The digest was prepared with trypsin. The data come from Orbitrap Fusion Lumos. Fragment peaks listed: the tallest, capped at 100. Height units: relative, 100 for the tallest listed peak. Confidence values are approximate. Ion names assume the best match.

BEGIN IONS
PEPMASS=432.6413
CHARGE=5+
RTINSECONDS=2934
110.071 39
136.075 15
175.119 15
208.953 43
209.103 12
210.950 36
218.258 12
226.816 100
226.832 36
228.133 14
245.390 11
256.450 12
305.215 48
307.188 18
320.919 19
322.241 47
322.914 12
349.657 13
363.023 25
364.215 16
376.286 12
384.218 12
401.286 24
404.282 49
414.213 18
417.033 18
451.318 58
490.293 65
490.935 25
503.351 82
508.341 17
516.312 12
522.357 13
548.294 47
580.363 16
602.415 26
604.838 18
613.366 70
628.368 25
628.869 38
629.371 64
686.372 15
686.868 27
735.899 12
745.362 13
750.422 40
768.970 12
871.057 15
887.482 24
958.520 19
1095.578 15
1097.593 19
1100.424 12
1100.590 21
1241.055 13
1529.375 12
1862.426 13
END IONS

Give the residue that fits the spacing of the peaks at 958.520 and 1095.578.
Observed 137.058, residue mass 137.059, matched to histidine (H).

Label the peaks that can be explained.
175.119 y1; 401.286 y3; 516.312 y4; 613.366 y5; 307.188 y5(2+); 750.422 y6; 887.482 y7; 958.520 y8; 1095.578 y9; 548.294 y9(2+); 604.838 y10(2+); 686.372 y11(2+); 735.899 y12(2+); 490.935 y12(3+); 490.293 b2; 228.133 int GAV; 414.213 int YLH; 110.071 immonium H; 136.075 immonium Y; 305.215 intact tag

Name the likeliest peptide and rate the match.
[+304.2071]-QGAGAVYLHAHHPDILR, confident

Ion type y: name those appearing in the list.
y1, y3, y4, y5, y6, y7, y8, y9, y10, y11 and y12.

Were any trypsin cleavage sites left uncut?
The peptide contains none.

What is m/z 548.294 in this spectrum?
Peak m/z 548.294 -> y9(2+): the last 9 residues (HAHHPDILR), charge 2+.